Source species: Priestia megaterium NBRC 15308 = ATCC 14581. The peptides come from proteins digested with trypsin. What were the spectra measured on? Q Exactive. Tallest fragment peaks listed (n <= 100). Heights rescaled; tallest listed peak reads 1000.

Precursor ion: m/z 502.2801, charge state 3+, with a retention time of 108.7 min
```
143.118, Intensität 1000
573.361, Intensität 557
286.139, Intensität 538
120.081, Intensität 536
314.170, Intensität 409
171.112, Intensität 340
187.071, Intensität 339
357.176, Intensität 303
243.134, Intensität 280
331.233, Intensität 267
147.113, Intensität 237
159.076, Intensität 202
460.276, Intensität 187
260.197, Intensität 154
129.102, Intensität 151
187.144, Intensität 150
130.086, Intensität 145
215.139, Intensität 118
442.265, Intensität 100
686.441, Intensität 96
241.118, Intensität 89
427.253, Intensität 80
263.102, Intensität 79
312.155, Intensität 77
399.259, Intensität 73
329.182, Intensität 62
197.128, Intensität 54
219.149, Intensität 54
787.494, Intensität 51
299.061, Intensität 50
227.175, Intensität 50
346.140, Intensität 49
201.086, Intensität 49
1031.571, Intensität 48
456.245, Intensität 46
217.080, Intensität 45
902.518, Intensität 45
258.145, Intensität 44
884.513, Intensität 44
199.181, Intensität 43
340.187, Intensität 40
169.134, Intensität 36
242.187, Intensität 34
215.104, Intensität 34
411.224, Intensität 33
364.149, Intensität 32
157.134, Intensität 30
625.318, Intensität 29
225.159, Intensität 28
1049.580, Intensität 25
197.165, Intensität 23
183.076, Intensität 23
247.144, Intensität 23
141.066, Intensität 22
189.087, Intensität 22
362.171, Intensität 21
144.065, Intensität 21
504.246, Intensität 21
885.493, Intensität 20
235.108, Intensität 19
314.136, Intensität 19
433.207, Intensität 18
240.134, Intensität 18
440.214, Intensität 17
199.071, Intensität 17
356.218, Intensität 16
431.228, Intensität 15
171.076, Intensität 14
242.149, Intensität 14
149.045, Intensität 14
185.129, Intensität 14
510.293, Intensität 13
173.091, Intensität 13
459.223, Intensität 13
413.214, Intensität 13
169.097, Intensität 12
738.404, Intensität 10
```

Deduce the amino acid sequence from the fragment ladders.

The precursor sits at m/z 502.2801 with charge 3+, so the neutral mass is 1503.818 Da.

From the C-terminus, the y series, with water plus one proton (19.018) as its origin:
y1 147.113: +128.095 = K
y2 260.197: +113.084 = L/I
y3 331.233: +71.036 = A
y4 460.276: +129.043 = E
y5 573.361: +113.085 = L/I
y6 686.441: +113.080 = L/I
y7 787.494: +101.053 = T
y8 902.518: +115.024 = D
y9 1049.580: +147.062 = F
Step from the last y ion to MH+: 455.25 = a stretch that the mass alone does not identify

b series | from N-terminus | start H+ (1.007):
b2 171.112: +170.105 = maybe A + V, or G + L/I; order not shown
b3 286.139: +115.027 = D
b4 357.176: +71.037 = A
b5 456.245: +99.069 = V

Partial sequence: (170.105 Da)DAVFDTLLEALK. Mass does not tell L from I, so L stands for either.

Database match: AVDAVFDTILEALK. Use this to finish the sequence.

AV weighs 170.106, for the gap of 170.105.
The whole peptide comes to 1503.818 Da, against 1503.818 measured.

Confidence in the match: firm, 99%
Peaks accounted for:
120.08 → F immonium
129.10 → y1-H2O
130.09 → y1-NH3
143.12 → a2
147.11 → y1
157.13 → AL-CO internal
159.08 → DA-CO internal
171.11 → b2
173.09 → EA-CO internal
183.08 → EA-H2O internal
185.13 → AL internal
187.07 → DA internal
187.14 → TI-CO internal
189.09 → DT-CO internal
197.13 → TI-H2O internal
199.07 → DT-H2O internal
199.18 → IL-CO internal
201.09 → EA internal
215.10 → VD internal
215.14 → TI internal
217.08 → DT internal
219.15 → VF-CO internal
227.18 → IL internal
235.11 → FD-CO internal
242.19 → y2-H2O
243.13 → LE internal
247.14 → VF internal
258.15 → a3
260.20 → y2
263.10 → FD internal
286.14 → b3
314.17 → LEA internal
329.18 → a4
331.23 → y3
346.14 → FDT-H2O internal
356.22 → ILE internal
357.18 → b4
362.17 → VFD internal
364.15 → FDT internal
427.25 → ILEA internal
433.21 → DAVF internal
442.27 → y4-H2O
456.25 → b5
460.28 → y4
573.36 → y5
686.44 → y6
787.49 → y7
884.51 → y8-H2O
885.49 → y8-NH3
902.52 → y8
1031.57 → y9-H2O
1049.58 → y9